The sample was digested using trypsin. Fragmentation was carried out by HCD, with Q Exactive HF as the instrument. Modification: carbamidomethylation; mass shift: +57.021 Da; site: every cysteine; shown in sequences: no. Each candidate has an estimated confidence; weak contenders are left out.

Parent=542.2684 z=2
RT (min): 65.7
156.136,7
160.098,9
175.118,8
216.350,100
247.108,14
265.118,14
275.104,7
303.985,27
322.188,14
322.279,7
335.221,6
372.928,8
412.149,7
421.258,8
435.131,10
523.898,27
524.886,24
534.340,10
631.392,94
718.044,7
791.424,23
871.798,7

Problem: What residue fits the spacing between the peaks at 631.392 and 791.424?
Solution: The gap comes to 160.032. The residue that fits is cysteine (C) with carbamidomethylation, residue mass 160.031.

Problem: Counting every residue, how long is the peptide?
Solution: 8 residues.

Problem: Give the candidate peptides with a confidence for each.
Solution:
#1 EYCPLVFR: firm, 99%

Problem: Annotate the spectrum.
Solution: {"y1": 175.118, "a2": 265.118, "b2-H2O": 275.104, "y2": 322.188, "y3": 421.258, "b3-H2O": 435.131, "y4": 534.340, "y5": 631.392, "y6": 791.424}

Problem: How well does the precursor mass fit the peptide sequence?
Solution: The calculated m/z is 542.2682, so the error is +0.3 ppm.

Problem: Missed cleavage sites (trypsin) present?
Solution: No missed sites.

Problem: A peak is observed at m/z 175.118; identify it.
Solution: m/z 175.118 is due to y1, that is, the last residue (R), charge 1+.